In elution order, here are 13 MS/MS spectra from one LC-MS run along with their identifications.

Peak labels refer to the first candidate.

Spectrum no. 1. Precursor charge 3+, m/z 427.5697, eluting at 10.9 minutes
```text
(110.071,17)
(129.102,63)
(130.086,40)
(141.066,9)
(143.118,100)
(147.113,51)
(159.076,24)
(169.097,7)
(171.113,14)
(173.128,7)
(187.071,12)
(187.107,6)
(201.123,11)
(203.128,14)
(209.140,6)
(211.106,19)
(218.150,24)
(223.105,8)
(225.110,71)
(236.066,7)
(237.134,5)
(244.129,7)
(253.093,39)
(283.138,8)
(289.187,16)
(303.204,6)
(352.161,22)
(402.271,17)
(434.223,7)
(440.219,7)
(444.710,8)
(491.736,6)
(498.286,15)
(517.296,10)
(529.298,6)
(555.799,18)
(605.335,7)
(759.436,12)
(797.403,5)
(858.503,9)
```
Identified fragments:
143.118: a_2
129.102: y_1-H2O
147.113: y_1
130.086: y_1-NH3
253.093: DH internal
218.150: y_2
352.161: VDH internal
555.799: y_10++
402.271: y_4
110.071: immonium H
289.187: y_3
498.286: y_9++
171.113: b_2
759.436: y_7
201.123: y_2-NH3
517.296: y_5
858.503: y_8
440.219: b_8++
605.335: y_11++
244.129: KD internal
209.140: HV-CO internal
237.134: HV internal
Best candidate: AVDHVNKDIAAK
ID confidence: 0.99

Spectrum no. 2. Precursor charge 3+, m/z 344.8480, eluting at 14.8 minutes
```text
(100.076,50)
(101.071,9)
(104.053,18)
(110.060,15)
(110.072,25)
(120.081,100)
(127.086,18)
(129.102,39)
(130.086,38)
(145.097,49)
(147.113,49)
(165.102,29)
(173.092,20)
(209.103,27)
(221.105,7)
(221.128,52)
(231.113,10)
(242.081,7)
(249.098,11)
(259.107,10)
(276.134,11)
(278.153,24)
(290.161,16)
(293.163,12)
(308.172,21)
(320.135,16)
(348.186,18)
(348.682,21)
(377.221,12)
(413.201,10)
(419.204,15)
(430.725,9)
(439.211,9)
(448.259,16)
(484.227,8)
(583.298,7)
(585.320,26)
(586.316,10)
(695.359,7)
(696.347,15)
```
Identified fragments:
120.081: immonium F
145.097: a_2
147.113: y_1
129.102: y_1-H2O
130.086: y_1-NH3
209.103: HA internal
585.320: y_5
110.072: immonium H
278.153: y_2
308.172: HAV internal
348.682: y_6-NH3++
173.092: b_2
104.053: immonium M
448.259: y_4
696.347: y_6-NH3
377.221: y_3
293.163: y_5++
276.134: FQ internal
430.725: y_7++
101.071: immonium Q
439.211: HAVM internal
484.227: FQHA internal
Best candidate: ATFQHAVMK
ID confidence: 0.99

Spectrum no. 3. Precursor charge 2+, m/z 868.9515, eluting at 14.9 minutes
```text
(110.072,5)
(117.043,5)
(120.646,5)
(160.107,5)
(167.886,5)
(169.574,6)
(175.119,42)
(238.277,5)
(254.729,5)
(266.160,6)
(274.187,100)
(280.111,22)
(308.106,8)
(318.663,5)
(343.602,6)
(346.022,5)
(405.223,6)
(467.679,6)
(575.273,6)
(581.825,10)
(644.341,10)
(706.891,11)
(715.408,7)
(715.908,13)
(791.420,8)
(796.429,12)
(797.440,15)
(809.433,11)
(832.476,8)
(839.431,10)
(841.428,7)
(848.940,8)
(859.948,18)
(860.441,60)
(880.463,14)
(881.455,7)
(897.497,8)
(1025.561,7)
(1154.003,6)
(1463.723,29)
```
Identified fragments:
274.187: y_2
860.441: precursor-NH3++
175.119: y_1
1463.723: b_13
280.111: a_2
859.948: precursor-H2O++
880.463: y_8-NH3
706.891: y_13-NH3++
644.341: y_6
581.825: y_10++
308.106: b_2
897.497: y_8
715.408: y_13++
266.160: HK internal
405.223: PAVH internal
575.273: b_5
110.072: immonium H
Best candidate: C[+57.0215]FPAVHKPRPSGEVR
ID confidence: 0.90

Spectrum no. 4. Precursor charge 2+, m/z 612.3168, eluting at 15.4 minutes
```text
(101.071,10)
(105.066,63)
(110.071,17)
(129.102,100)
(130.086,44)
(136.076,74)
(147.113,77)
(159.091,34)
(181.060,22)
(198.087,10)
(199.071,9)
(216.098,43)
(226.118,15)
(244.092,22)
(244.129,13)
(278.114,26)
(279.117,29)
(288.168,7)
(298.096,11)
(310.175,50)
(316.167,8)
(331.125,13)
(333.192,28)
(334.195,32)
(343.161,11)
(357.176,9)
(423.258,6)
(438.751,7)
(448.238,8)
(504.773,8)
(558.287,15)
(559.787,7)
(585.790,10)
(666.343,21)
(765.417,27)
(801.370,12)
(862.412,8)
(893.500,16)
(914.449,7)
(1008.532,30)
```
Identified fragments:
129.102: y_1-H2O
147.113: y_1
136.076: immonium Y
310.175: y_2
130.086: y_1-NH3
216.098: b_2
1008.532: y_8
765.417: y_6
244.092: QD internal
666.343: y_5
893.500: y_7
558.287: b_5
244.129: DK internal
331.125: b_3
801.370: b_7
343.161: VNE internal
198.087: b_2-H2O
101.071: immonium Q
199.071: b_2-NH3
357.176: NEL internal
504.773: y_8++
914.449: b_8
438.751: y_7-NH3++
559.787: y_9-H2O++
423.258: y_3
Best candidate: SQDKVNELYK
ID confidence: 0.99

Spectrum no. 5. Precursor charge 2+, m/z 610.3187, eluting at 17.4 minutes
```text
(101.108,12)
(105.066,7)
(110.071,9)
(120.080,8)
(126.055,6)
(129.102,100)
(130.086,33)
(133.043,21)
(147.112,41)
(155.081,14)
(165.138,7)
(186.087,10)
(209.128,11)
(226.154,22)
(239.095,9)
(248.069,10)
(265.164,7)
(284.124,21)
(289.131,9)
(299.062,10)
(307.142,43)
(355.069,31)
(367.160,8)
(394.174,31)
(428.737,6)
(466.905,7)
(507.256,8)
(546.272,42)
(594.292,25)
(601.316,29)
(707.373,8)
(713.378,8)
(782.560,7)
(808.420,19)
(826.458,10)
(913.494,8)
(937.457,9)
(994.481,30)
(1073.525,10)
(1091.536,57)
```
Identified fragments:
129.102: y_1-H2O
307.142: y_2
147.112: y_1
130.086: y_1-NH3
394.174: y_3
601.316: precursor-H2O++
594.292: y_5
133.043: immonium C(cam)
101.108: immonium K
826.458: b_9
186.087: b_3
1073.525: b_11
289.131: y_2-H2O
507.256: y_4
713.378: b_8
913.494: b_10
Best candidate: AGGRGARSISC[+57.0215]K
ID confidence: 0.99

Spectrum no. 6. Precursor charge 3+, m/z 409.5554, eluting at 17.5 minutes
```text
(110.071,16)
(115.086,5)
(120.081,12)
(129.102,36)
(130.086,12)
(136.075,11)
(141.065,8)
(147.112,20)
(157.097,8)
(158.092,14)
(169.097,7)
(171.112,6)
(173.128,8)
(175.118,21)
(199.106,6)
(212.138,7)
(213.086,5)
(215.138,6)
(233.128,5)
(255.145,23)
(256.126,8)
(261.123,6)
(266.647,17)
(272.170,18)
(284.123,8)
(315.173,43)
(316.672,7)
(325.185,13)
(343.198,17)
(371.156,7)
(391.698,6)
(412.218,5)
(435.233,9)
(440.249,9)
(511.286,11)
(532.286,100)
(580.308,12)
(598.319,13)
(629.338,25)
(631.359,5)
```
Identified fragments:
532.286: y_4
315.173: y_5++
629.338: y_5
255.145: y_2-NH3
175.118: y_1
272.170: y_2
266.647: y_4++
343.198: b_3
158.092: y_1-NH3
325.185: b_3-H2O
598.319: b_6
580.308: b_6-H2O
136.075: immonium Y
511.286: b_5
435.233: y_3
440.249: b_4
284.123: DPA internal
371.156: DPAS internal
169.097: PA internal
261.123: PY internal
213.086: DP internal
233.128: PY-CO internal
Best candidate: KVDPASPPYPR
ID confidence: 0.99

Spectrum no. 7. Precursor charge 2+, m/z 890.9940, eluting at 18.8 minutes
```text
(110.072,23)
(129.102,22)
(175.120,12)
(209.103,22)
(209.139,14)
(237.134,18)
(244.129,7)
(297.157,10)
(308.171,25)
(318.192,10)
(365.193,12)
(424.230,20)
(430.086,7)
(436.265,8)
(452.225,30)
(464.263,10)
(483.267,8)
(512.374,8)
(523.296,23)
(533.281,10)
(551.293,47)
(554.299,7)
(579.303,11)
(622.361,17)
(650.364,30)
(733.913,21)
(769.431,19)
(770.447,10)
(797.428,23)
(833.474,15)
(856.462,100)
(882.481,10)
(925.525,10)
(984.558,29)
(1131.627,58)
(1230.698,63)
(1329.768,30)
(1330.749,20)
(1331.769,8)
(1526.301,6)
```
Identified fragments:
856.462: y_7
1230.698: y_10
1131.627: y_9
551.293: b_5
452.225: b_4
1329.768: y_11
650.364: b_6
984.558: y_8
308.171: AHV internal
523.296: a_5
797.428: b_7
110.072: immonium H
209.103: AH internal
733.913: y_12++
424.230: a_4
769.431: y_13++
237.134: HV internal
833.474: y_14++
209.139: HV-CO internal
175.120: y_1
297.157: b_3-H2O
533.281: b_5-H2O
925.525: b_8
882.481: precursor-NH3++
436.265: KAHV internal
244.129: b_2
Best candidate: DKAHVVFKPSLQQQR
ID confidence: 0.99

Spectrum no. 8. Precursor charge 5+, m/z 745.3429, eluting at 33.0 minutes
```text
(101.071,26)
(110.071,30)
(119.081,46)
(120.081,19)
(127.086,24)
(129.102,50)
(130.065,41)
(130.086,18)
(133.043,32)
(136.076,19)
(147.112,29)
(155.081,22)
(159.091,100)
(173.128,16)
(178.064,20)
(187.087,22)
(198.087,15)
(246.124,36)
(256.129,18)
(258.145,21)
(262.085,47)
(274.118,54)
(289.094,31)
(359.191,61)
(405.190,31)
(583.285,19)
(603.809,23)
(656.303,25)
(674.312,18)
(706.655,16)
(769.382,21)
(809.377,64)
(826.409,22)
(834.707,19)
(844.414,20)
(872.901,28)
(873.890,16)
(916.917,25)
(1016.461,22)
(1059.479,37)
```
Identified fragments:
159.091: immonium W
809.377: y_7
359.191: y_3
274.118: SW internal
129.102: y_1-H2O
262.085: TC[+57.0215] internal
1059.479: y_19++
246.124: SW-CO internal
133.043: immonium C(cam)
405.190: y_7++
289.094: C[+57.0215]Q internal
110.071: immonium H
147.112: y_1
872.901: y_15++
101.071: immonium Q
656.303: b_7-H2O
127.086: a_2
155.081: b_2
826.409: b_9-H2O
258.145: GVT internal
769.382: b_8-H2O
844.414: b_9
120.081: immonium F
583.285: y_5
674.312: b_7
256.129: b_3
130.086: y_1-NH3
706.655: y_19+++
Best candidate: GPTSMTVLGVTC[+57.0215]QSWSAQSPHQHTSFTPESHPDK
ID confidence: 0.90

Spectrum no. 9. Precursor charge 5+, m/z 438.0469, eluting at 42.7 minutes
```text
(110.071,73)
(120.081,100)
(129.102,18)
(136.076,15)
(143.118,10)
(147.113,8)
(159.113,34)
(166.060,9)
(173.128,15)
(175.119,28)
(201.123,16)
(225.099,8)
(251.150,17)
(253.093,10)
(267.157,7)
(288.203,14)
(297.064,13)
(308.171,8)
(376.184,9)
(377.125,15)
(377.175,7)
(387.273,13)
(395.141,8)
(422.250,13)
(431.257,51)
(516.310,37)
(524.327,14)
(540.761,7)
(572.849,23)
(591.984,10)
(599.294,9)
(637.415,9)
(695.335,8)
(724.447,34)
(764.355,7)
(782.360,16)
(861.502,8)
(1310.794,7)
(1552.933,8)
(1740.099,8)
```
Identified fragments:
120.081: immonium F
110.071: immonium H
431.257: y_7++
516.310: y_9++
724.447: y_6
175.119: y_1
572.849: y_10++
251.150: LH internal
201.123: b_2
173.128: a_2
524.327: y_4
288.203: y_2
387.273: y_3
422.250: y_7-H2O++
253.093: HD internal
591.984: y_15+++
637.415: y_5
861.502: y_7
308.171: GLH internal
225.099: HS internal
Best candidate: LSVLHDETFLGLHSLHVLR
ID confidence: 0.99

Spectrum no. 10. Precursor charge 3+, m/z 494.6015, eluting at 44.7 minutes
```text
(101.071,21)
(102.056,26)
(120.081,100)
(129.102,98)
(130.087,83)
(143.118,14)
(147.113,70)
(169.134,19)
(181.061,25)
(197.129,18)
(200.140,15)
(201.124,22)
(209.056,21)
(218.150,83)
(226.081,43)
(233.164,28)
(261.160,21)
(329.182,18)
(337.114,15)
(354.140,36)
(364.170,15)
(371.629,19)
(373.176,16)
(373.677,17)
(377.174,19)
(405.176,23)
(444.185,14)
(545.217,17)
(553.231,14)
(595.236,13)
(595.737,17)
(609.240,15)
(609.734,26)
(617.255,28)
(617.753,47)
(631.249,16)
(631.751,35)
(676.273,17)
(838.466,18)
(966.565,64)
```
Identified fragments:
120.081: immonium F
129.102: y_1-H2O
130.087: y_1-NH3
147.113: y_1
233.164: a_2
102.056: immonium E
261.160: b_2
197.129: y_3++
Best candidate: FIIPVETSDSFVK
ID confidence: 0.90

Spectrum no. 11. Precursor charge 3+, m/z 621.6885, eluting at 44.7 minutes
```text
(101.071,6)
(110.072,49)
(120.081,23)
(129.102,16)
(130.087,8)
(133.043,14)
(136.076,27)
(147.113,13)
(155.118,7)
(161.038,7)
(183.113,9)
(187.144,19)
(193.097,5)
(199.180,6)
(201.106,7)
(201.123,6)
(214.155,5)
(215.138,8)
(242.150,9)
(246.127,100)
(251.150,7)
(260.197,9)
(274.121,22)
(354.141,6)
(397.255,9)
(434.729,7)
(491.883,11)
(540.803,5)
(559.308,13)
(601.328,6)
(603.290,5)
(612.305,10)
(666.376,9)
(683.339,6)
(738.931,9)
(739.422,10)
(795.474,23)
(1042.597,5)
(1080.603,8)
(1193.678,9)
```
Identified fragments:
246.127: a_2
110.072: immonium H
795.474: y_14++
274.121: b_2
129.102: y_1-H2O
133.043: a_1
147.113: y_1
397.255: y_3
260.197: y_2
738.931: y_13++
183.113: LS-H2O internal
130.087: y_1-NH3
251.150: IH internal
201.123: LS internal
Best candidate: C[+57.0215]ILSIGRPLDEVIHLK
ID confidence: 0.90

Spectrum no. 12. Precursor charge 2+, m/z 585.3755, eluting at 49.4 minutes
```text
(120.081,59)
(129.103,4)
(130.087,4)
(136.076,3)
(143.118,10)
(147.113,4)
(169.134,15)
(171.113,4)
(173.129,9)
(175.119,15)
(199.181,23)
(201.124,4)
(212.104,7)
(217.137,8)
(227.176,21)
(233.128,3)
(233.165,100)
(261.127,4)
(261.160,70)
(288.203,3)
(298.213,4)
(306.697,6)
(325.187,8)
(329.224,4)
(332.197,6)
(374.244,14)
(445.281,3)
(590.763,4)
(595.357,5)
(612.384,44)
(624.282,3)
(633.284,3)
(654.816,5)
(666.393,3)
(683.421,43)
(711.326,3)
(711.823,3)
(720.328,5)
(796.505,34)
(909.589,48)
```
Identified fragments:
233.165: a_2
261.160: b_2
120.081: immonium F
909.589: y_8
612.384: y_5
683.421: y_6
796.505: y_7
199.181: IL-CO internal
227.176: IL internal
175.119: y_1
374.244: b_3
325.187: PNI internal
212.104: PN internal
306.697: y_5++
595.357: y_5-NH3
298.213: LLA internal
666.393: y_6-NH3
288.203: y_2
Best candidate: FILLAPNILR
ID confidence: 0.99

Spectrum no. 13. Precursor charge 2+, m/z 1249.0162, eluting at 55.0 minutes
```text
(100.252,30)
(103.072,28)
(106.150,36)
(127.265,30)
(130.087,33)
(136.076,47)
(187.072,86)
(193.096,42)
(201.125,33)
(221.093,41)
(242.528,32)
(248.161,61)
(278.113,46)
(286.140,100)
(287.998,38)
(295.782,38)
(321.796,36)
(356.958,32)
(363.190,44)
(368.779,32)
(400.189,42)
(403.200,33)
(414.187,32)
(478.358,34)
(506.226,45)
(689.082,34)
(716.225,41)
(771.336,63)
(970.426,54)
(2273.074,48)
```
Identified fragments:
286.140: GEV internal
771.336: y_6
248.161: y_2
970.426: y_8
136.076: immonium Y
278.113: b_3
506.226: b_5
363.190: y_3
193.096: a_2
221.093: b_2
130.087: y_1-NH3
Best candidate: GYGEVLTTC[+57.0215]C[+57.0215]GEAEAQTC[+57.0215]FDTK
ID confidence: 0.90

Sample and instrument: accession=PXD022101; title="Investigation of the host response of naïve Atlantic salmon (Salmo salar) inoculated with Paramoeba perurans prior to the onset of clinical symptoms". Sample origin: Salmo salar. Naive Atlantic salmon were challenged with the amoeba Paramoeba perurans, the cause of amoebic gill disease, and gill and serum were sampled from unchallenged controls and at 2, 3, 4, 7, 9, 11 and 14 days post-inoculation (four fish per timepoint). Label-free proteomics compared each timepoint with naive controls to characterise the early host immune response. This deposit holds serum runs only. The sample was digested using trypsin. Acquisition: HCD on Q Exactive.